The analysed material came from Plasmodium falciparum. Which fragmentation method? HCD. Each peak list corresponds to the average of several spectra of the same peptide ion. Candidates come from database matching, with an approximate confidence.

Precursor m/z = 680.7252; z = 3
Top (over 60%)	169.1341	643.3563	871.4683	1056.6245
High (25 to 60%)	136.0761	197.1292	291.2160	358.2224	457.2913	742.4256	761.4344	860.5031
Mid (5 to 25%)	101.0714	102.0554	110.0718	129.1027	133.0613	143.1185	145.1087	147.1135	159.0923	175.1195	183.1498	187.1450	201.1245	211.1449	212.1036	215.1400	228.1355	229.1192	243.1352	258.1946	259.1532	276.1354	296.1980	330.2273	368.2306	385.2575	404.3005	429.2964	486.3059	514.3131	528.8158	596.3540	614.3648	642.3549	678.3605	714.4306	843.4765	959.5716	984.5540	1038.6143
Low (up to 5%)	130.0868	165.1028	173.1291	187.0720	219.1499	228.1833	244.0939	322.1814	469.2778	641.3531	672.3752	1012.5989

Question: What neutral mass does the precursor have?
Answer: Applying (m/z − 1.00728) × 3 yields 2039.154 Da.

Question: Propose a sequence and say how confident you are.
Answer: (+144.10)-NVVGEVEIPVVFQTPIR - firm

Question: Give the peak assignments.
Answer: imm. Q = 101.0714 | imm. E = 102.0554 | cleaved tag = 145.1087 | internal-PV-CO = 169.1341 | y1 = 175.1195 | internal-IP-CO = 183.1498 | internal-GE = 187.0720 | internal-PV = 197.1292 | internal-EV-CO = 201.1245 | internal-IP = 211.1449 | internal-EI-CO = 215.1400 | internal-EV = 229.1192 | internal-EI = 243.1352 | b1 = 259.1532 | internal-FQ = 276.1354 | internal-PVV = 296.1980 | a2 = 330.2273 | b2 = 358.2224 | y3-NH3 = 368.2306 | y3 = 385.2575 | a3 = 429.2964 | b3 = 457.2913 | y4-NH3 = 469.2778 | y4 = 486.3059 | b4 = 514.3131 | y9++ = 528.8158 | y5-H2O = 596.3540 | y5 = 614.3648 | b5 = 643.3563 | internal-PVVFQT = 672.3752 | a6 = 714.4306 | b6 = 742.4256 | y6 = 761.4344 | y7-NH3 = 843.4765 | y7 = 860.5031 | b7 = 871.4683 | y8 = 959.5716 | b8 = 984.5540 | y9-H2O = 1038.6143 | y9 = 1056.6245

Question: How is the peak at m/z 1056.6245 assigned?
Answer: m/z 1056.6245 is labelled y9, which refers to the last 9 residues (PVVFQTPIR), charge 1+.

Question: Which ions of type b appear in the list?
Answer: b1, b2, b3, b4, b5, b6, b7 and b8.

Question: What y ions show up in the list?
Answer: y1, y3, y4, y5, y6, y7, y8 and y9.